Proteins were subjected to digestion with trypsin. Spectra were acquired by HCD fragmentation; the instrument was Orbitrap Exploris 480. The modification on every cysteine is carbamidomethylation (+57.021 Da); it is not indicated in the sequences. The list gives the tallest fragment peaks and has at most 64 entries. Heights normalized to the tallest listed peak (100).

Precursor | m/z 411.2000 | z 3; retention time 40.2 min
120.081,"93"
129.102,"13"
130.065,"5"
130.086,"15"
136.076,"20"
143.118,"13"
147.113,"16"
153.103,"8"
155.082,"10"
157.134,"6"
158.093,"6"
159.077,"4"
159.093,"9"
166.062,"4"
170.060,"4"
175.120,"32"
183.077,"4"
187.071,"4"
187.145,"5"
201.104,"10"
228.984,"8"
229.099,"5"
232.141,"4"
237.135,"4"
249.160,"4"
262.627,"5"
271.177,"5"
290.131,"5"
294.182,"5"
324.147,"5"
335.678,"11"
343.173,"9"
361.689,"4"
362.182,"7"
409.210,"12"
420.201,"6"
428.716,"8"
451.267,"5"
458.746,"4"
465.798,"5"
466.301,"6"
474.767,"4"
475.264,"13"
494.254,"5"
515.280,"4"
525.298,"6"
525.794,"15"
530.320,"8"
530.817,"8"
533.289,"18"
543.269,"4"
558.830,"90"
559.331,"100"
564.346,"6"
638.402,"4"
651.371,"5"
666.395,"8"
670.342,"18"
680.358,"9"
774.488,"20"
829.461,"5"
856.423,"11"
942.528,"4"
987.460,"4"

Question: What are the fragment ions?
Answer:
m/z 175.120: y1
m/z 533.289: y4
m/z 670.342: y5
m/z 335.678: y5++
m/z 856.423: y6
m/z 428.716: y6++
m/z 987.460: y7
m/z 158.093: y1-NH3
m/z 420.201: y6-NH3++
m/z 120.081: immonium F
m/z 159.093: immonium W

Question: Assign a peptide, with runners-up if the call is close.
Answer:
* FPMWHQMVR - high, 99%

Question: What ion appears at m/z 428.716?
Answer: It is y6++ at m/z 428.716: the last 6 residues (WHQMVR), charge 2+.

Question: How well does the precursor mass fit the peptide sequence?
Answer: The error is -0.7 ppm relative to the theoretical m/z of 411.2003.

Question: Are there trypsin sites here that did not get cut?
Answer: No missed sites.

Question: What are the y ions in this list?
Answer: y1, y4, y5, y6 and y7.